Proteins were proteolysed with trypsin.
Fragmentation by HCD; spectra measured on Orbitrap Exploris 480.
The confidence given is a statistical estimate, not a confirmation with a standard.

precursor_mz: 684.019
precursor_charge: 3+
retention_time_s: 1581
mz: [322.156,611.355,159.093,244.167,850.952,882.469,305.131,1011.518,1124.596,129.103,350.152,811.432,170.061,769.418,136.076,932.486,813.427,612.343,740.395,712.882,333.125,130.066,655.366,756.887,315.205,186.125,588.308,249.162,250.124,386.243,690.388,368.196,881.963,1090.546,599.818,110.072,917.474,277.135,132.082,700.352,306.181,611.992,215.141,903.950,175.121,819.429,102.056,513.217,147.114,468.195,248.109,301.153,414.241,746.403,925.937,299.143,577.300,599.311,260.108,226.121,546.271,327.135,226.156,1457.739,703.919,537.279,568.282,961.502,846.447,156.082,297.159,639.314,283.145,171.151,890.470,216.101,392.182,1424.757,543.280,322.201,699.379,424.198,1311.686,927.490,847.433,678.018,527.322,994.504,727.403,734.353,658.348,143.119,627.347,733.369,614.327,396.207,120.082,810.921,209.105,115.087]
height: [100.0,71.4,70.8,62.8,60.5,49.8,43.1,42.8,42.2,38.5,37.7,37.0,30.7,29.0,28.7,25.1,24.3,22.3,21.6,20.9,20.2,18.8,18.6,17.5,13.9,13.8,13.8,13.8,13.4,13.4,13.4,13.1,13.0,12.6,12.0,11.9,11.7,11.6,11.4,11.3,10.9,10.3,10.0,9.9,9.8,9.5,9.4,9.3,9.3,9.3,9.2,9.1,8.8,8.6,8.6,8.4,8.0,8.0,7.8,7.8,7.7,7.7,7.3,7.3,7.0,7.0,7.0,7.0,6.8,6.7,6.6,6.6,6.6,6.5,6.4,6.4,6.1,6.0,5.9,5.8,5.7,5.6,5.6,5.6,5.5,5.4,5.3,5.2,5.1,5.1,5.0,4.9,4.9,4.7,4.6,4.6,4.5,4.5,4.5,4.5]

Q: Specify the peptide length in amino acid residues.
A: A total of 18 residues.

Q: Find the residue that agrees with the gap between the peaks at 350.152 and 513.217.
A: The interval measures 163.065 and matches tyrosine (Y), residue mass 163.063.

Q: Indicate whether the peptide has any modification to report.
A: The answer is no.

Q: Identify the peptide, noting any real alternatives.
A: WYYLDGKLEAAEPQAAPK, 99%

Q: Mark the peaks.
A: 322.156 a(2) | 611.355 y(6) | 159.093 Imm-W | 244.167 y(2) | 850.952 y(16)++ | 882.469 y(9) | 1011.518 y(10) | 1124.596 y(11) | 129.103 y(1)-H2O | 350.152 b(2) | 811.432 y(8) | 769.418 y(15)++ | 136.076 Imm-Y | 932.486 y(17)++ | 740.395 y(7) | 712.882 y(14)++ | 655.366 y(13)++ | 315.205 y(3) | 186.125 internal GK | 386.243 y(4) | 368.196 internal PQAA | 306.181 y(6)++ | 903.950 b(16)++ | 102.056 Imm-E | 513.217 b(3) | 147.114 y(1) | 301.153 internal DGK | 299.143 internal YY-CO | 226.121 internal PQ | 327.135 internal YY | 226.156 y(2)-H2O | 297.159 internal PQA | 392.182 internal YLD | 1424.757 y(14) | 678.018 p-H2O+++

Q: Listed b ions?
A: b2, b3 and b16.

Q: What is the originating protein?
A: YchJ-like middle NTF2-like domain-containing protein (C3Y92_16480, A0A4P6HNE0, Solidesulfovibrio carbinolicus), residues 125 to 142.